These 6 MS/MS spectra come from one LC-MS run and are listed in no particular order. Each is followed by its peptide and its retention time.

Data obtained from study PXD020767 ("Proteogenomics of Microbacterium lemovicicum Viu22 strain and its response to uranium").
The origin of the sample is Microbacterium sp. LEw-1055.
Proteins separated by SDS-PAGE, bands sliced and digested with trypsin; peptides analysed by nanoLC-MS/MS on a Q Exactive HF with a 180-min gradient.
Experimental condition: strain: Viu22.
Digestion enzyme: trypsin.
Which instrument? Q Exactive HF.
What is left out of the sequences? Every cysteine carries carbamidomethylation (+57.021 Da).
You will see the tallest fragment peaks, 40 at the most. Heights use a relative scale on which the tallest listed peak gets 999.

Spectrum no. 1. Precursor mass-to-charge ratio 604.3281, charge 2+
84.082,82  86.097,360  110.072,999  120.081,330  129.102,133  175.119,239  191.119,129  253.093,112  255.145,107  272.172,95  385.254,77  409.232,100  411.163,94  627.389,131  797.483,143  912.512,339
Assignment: ASHDAVIEIPR
Probability: 0.99
Annotated peaks: imm L/I = 86.097, imm H = 110.072, y(1) = 175.119, int. HD = 253.093, y(2)-17 = 255.145, y(2) = 272.172, y(3) = 385.254, b(4) = 411.163, y(5) = 627.389, y(7) = 797.483, y(8) = 912.512
Retention time: 39.4 min

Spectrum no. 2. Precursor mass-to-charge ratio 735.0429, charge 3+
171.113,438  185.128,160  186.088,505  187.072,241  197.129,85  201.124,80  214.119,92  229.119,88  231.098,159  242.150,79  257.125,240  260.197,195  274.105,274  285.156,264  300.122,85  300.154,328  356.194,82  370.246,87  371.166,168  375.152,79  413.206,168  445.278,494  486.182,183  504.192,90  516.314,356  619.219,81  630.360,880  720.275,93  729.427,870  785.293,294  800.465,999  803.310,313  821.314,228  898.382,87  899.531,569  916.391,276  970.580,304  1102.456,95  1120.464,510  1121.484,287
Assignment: SGETEDTTIADLAVAVNAGQIK
Probability: 0.99
Annotated peaks: int. AV = 171.113, int. IA = 185.128, int. NA = 186.088, int. GE = 187.072, int. DL-28 = 201.124, int. VN = 214.119, int. DL = 229.119, int. ET = 231.098, int. QI = 242.150, int. AGQ = 257.125, y(2) = 260.197, b(3) = 274.105, int. AVN = 285.156, int. IAD = 300.154, int. AVNA = 356.194, y(3)-18 = 370.246, int. NAGQ = 371.166, b(4) = 375.152, y(4) = 445.278, b(5)-18 = 486.182, b(5) = 504.192, y(5) = 516.314, b(6) = 619.219, y(6) = 630.360, b(7) = 720.275, y(7) = 729.427, y(8) = 800.465, b(8)-18 = 803.310, b(8) = 821.314, y(9) = 899.531, b(9)-18 = 916.391, y(10) = 970.580, b(11)-18 = 1102.456, b(11) = 1120.464
Retention time: 96.5 min

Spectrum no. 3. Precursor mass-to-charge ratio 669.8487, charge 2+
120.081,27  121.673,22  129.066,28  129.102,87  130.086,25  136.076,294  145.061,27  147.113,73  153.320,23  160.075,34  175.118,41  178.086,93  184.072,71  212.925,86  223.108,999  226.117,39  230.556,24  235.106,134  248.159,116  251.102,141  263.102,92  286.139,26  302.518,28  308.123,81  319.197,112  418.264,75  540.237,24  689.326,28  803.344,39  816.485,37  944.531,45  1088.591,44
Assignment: SYGSGAADVLVATK
Probability: 0.99
Annotated peaks: int. GA = 129.066, y(1)-18 = 129.102, y(1)-17 = 130.086, imm Y = 136.076, int. GS = 145.061, y(1) = 147.113, a(2) = 223.108, y(2) = 248.159, b(2) = 251.102, int. ADV = 286.139, b(3) = 308.123, y(3) = 319.197, y(4) = 418.264, y(8) = 816.485, y(10) = 944.531, y(12) = 1088.591
Retention time: 52.8 min

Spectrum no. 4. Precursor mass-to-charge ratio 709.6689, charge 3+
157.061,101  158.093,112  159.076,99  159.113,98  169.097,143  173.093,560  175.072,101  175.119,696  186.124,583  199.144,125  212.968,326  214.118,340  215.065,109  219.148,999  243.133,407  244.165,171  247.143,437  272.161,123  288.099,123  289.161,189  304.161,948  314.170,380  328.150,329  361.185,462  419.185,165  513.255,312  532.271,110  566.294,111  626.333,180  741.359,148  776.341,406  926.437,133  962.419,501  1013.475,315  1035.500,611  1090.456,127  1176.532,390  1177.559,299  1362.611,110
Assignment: FVNVSSMSVYSNADLSHGGR
Probability: 0.99
Annotated peaks: y(1)-17 = 158.093, y(1) = 175.119, a(2) = 219.148, b(2) = 247.143, y(3) = 289.161, b(3) = 361.185, y(5) = 513.255, y(6) = 626.333, y(7) = 741.359, y(9) = 926.437, y(10) = 1013.475, y(11) = 1176.532
Retention time: 65.0 min

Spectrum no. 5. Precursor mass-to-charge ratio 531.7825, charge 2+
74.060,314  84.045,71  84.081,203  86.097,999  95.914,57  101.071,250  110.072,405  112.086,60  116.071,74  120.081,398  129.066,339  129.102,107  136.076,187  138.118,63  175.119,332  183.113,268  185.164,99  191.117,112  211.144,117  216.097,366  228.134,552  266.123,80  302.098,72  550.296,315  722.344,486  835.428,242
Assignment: GAVLGDEVFR
Probability: 0.99
Annotated peaks: imm E-18 = 84.045, imm L/I = 86.097, a(2) = 101.071, imm R-17 = 112.086, imm F = 120.081, b(2) = 129.066, y(1) = 175.119, b(3) = 228.134, int. GDE = 302.098, y(4) = 550.296, y(6) = 722.344, y(7) = 835.428
Retention time: 61.0 min

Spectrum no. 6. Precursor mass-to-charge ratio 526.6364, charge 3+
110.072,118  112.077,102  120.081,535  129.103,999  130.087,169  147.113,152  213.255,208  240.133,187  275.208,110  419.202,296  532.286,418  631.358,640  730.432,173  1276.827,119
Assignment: FRDLVVTTLEEKK
Probability: 0.99
Annotated peaks: imm F = 120.081, y(1)-18 = 129.103, y(1)-17 = 130.087, y(1) = 147.113, y(2) = 275.208, b(3) = 419.202, b(4) = 532.286, b(5) = 631.358, b(6) = 730.432
Retention time: 50.3 min